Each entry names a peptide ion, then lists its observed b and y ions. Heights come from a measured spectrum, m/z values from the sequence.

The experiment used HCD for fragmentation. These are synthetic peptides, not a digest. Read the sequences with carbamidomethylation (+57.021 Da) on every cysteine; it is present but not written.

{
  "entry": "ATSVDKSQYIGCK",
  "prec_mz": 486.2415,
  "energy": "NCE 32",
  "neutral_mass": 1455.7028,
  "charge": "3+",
  "peaks": [[147.113, 21, "y1"], [173.092, 36, "b2"], [307.143, 9, "y2"], [364.165, 47, "y3"], [409.206, 2, "b8 2+"], [477.249, 31, "y4"], [492.253, 19, "y8 2+"], [549.766, 52, "y9 2+"], [599.300, 33, "y10 2+"], [640.312, 19, "y5"], [642.816, 100, "y11 2+"], [693.340, 17, "y12 2+"], [768.371, 11, "y6"], [817.405, 5, "b8"], [855.403, 28, "y7"], [983.498, 5, "y8"], [1098.525, 14, "y9"]]
}

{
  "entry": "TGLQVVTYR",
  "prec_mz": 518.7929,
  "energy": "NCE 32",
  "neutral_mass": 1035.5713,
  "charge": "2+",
  "peaks": [[159.076, 23, "b2"], [175.119, 30, "y1"], [272.160, 28, "b3"], [338.182, 9, "y2"], [400.219, 19, "b4"], [439.230, 33, "y3"], [499.287, 6, "b5"], [538.298, 78, "y4"], [637.367, 100, "y5"], [765.425, 78, "y6"], [878.509, 11, "y7"], [935.531, 10, "y8"]]
}

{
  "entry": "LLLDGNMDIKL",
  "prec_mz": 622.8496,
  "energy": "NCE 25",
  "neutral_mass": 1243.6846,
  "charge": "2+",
  "peaks": [[132.102, 45, "y1"], [227.175, 63, "b2"], [260.197, 9, "y2"], [373.281, 8, "y3"], [509.766, 40, "y9 2+"], [557.302, 33, "b10 2+"], [566.308, 24, "y10 2+"], [790.413, 18, "y7"], [872.418, 7, "b8"], [905.440, 57, "y8"], [1018.524, 100, "y9"], [1113.597, 17, "b10"], [1131.608, 9, "y10"]]
}

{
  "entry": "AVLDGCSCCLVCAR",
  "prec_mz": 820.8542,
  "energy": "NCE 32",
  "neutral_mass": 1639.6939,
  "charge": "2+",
  "peaks": [[171.113, 64, "b2"], [175.119, 17, "y1"], [246.156, 20, "y2"], [284.197, 9, "b3"], [399.224, 7, "b4"], [406.187, 94, "y3"], [456.245, 2, "b5"], [469.704, 3, "y7 2+"], [505.255, 49, "y4"], [513.220, 2, "y8 2+"], [593.235, 4, "y9 2+"], [616.276, 2, "b6"], [618.339, 25, "y5"], [621.746, 3, "y10 2+"], [679.259, 2, "y11 2+"], [735.801, 8, "y12 2+"], [778.370, 41, "y6"], [863.339, 1, "b8"], [938.401, 50, "y7"], [1023.369, 2, "b9"], [1025.432, 100, "y8"], [1136.453, 1, "b10"], [1185.463, 35, "y9"], [1242.485, 96, "y10"], [1357.512, 99, "y11"], [1470.596, 35, "y12"]]
}

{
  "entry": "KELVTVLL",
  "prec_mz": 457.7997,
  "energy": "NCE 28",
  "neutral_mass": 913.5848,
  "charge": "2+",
  "peaks": [[132.102, 58, "y1"], [245.186, 44, "y2"], [258.145, 5, "b2"], [286.176, 1, "b5 2+"], [335.710, 1, "b6 2+"], [344.254, 1, "y3"], [371.229, 6, "b3"], [392.252, 1, "b7 2+"], [445.302, 1, "y4"], [470.297, 13, "b4"], [571.345, 22, "b5"], [670.413, 100, "b6"], [783.497, 31, "b7"]]
}